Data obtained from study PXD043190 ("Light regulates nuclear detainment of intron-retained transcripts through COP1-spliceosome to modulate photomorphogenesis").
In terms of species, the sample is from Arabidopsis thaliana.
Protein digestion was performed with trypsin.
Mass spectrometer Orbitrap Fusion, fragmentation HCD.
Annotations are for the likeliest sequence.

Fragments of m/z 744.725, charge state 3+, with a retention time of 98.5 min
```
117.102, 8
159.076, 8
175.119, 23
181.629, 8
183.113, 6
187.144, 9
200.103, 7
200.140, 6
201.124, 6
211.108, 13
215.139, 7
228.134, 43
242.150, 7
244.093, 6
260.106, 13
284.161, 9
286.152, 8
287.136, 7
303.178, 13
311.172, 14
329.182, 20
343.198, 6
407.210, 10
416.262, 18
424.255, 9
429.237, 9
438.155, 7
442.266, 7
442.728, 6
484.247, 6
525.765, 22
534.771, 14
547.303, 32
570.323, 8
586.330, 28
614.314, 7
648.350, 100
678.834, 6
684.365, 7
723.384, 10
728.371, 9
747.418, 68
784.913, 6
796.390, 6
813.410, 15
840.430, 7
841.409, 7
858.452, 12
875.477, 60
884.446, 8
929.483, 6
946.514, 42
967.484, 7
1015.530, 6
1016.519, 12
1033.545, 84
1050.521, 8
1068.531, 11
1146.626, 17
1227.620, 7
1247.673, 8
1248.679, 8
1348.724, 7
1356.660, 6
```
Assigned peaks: 175.12: y1 +R | 303.18: y2 +Q | 416.26: y3 +L | 547.30: y4 +M | 648.35: y5 +T | 747.42: y6 +V | 875.48: y7 +Q | 946.51: y8 +A | 1033.55: y9 +S | 1146.63: y10 +L | 1247.67: y11 +T | 1348.72: y12 +T | 228.13: b2 +VQ | 329.18: b3 +T | 442.27: b4 +L | 570.32: b5 +Q | 684.37: b6 +N | 813.41: b7 +E | 884.45: b8 +A | 286.15: y2-NH3 | 858.45: y7-NH3 | 429.24: y7-H2O^2 | 929.48: y8-NH3 | 1015.53: y9-H2O | 1016.52: y9-NH3 | 211.11: b2-NH3 | 311.17: b3-H2O | 424.26: b4-H2O | 796.39: b7-NH3 | 967.48: b9-H2O | 1068.53: b10-H2O | 200.14: a2 | 159.08: internal SA | 183.11: internal LS-H2O | 187.14: internal TL-CO | 200.10: internal AQ | 201.12: internal LS | 215.14: internal TL | 242.15: internal LQ | 244.09: internal NE | 287.14: internal SAQ | 343.20: internal QTL | 1248.68: y11+i
Top hit: VQTLQNEATTLSAQVTMLQR
Reliability: 0.99
Alternatives: n/a
Chemical formula: C93H162N28O33S
Theoretical neutral mass: 2231.1580 Da
Matched intensity: 79%
Cleavages seen: 18 of 19
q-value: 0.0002
Observed mass: 2231.153 Da